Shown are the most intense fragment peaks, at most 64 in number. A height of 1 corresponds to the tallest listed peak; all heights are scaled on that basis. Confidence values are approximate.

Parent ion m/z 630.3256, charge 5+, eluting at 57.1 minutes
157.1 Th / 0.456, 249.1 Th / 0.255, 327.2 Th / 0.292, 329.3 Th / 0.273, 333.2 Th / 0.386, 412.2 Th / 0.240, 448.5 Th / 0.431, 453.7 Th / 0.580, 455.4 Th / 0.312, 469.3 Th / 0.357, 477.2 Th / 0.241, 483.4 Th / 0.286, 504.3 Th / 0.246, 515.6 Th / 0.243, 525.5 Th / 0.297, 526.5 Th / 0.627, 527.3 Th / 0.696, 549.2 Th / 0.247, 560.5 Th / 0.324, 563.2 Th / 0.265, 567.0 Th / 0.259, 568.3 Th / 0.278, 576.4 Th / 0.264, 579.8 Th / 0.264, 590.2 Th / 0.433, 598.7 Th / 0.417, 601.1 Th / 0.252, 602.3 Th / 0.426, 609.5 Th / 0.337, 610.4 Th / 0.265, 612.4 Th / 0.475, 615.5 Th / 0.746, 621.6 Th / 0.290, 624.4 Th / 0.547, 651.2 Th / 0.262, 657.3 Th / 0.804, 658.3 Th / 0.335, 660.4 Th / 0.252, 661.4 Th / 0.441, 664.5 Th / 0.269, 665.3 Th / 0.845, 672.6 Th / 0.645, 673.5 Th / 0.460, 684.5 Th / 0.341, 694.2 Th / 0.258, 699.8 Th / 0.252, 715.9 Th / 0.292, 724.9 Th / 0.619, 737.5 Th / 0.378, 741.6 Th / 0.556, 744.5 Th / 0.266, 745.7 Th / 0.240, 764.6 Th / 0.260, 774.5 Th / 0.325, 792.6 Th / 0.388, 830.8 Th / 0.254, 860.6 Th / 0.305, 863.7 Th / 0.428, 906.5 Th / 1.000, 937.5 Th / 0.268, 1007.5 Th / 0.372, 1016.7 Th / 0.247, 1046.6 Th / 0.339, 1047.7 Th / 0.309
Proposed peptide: ALSDHHIYLEGTLLK(+8.01)PNMVTPGHAC(+57.02)TQK(+8.01)
Confidence in the match: fairly high
Alternative assignments: none in contention
Modifications: a heavy SILAC label on K15, carbamidomethylation on C25 and a heavy SILAC label on K28
Formula: C125[13C]12H219N35[15N]4O41S2
Calculated mass: 3146.5976 Da
Mass error: -1.9 ppm
Explained intensity: 22%
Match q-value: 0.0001
Source protein: Fructose-bisphosphate aldolase A (ALDOA, P04075)
Position in protein: 216-243
Neutral mass: 3146.592 Da
Stretches of unproven order: A1-H6, L9-E10, G11-L13, L14-V19, P21-H23, A24-K28
Peak annotations: y8 906.5; y18(3+) 657.3; y5 615.5; a2 157.1; b6 661.4; y9 1007.5; b8(2+) 469.3; b7 774.5; b8 937.5; y15(3+) 567.0; y9(2+) 504.3

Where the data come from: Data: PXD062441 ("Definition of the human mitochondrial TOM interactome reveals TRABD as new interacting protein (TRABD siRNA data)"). The sample analysed here came from Homo sapiens. Sample conditions: strain: HEK293 Flp-In T-REx; material: whole cell lysate; medium: SILAC DMEM high glucose with 10% dialyzed FBS; time: 72 h after siRNA transfection; silac mix: TRABD siRNA versus non-targeting siRNA. Digestion protease: trypsin. The fragmentation method was HCD, and the measurements were made on Orbitrap Ascend. MS2 resolution: low (0.5 m/z tolerance).